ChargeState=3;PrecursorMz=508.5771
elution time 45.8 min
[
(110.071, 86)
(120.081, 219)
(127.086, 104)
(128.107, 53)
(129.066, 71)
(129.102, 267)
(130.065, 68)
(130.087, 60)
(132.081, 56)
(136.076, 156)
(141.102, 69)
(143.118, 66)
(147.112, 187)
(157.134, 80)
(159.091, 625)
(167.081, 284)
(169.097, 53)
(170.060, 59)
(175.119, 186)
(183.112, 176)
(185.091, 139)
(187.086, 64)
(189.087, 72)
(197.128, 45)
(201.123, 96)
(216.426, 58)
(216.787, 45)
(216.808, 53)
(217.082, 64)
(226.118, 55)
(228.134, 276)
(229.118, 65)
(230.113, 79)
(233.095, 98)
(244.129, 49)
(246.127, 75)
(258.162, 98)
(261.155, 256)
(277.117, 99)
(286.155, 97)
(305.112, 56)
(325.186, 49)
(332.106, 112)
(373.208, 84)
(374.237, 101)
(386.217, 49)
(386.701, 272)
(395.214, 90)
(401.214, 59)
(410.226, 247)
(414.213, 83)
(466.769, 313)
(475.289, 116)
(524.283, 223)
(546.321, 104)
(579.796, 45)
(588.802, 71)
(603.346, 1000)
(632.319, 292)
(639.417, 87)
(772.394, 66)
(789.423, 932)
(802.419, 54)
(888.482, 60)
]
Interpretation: EMSEDLPYEVRR
How sure: 0.99
Elemental formula: C64H102N18O23S; Monoisotopic mass: 1522.7086 Da; Precursor mass error: +0.6 ppm; Share of listed intensity explained: 18%; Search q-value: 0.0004; From protein: Aspartoacylase (Aspa, Q8R3P0); Protein's organism: Mus musculus; Observed mass: 1522.709 Da; Order not fixed by the main ion series: E1-M2, P7-R11
What each peak is:
[
(110.071, 86) (?)
(120.081, 219) (?)
(127.086, 104) (?)
(128.107, 53) (?)
(129.066, 71) (?)
(129.102, 267) (?)
(130.065, 68) (?)
(130.087, 60) (?)
(132.081, 56) (?)
(136.076, 156) (immonium Y)
(141.102, 69) (?)
(143.118, 66) (?)
(147.112, 187) (?)
(157.134, 80) (?)
(159.091, 625) (?)
(167.081, 284) (?)
(169.097, 53) (?)
(170.060, 59) (?)
(175.119, 186) (y1)
(183.112, 176) (?)
(185.091, 139) (?)
(187.086, 64) (?)
(189.087, 72) (?)
(197.128, 45) (?)
(201.123, 96) (?)
(216.426, 58) (?)
(216.787, 45) (?)
(216.808, 53) (?)
(217.082, 64) (?)
(226.118, 55) (?)
(228.134, 276) (?)
(229.118, 65) (?)
(230.113, 79) (?)
(233.095, 98) (a2)
(244.129, 49) (?)
(246.127, 75) (?)
(258.162, 98) (?)
(261.155, 256) (?)
(277.117, 99) (?)
(286.155, 97) (?)
(305.112, 56) (?)
(325.186, 49) (?)
(332.106, 112) (?)
(373.208, 84) (?)
(374.237, 101) (?)
(386.217, 49) (?)
(386.701, 272) (?)
(395.214, 90) (?)
(401.214, 59) (?)
(410.226, 247) (y6^2)
(414.213, 83) (?)
(466.769, 313) (y7^2)
(475.289, 116) (?)
(524.283, 223) (y8^2)
(546.321, 104) (?)
(579.796, 45) (y9-18^2)
(588.802, 71) (y9^2)
(603.346, 1000) (?)
(632.319, 292) (y10^2)
(639.417, 87) (?)
(772.394, 66) (?)
(789.423, 932) (?)
(802.419, 54) (y6-17)
(888.482, 60) (?)
]
Probably mixed in: GAVWGATLNK, 2+, precursor 508.78. Ions: b2 129.066, y1 147.112, b3 228.134, y2 261.155, y3 374.237, b4 414.213, y4 475.289, y5 546.321, y6 603.346, y7 789.423

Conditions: Sample source (organism): Mus musculus. The sample: strain: C57BL/6; material: jejunum enterocytes. Digestion protease: trypsin. For these spectra the fragmentation method was HCD.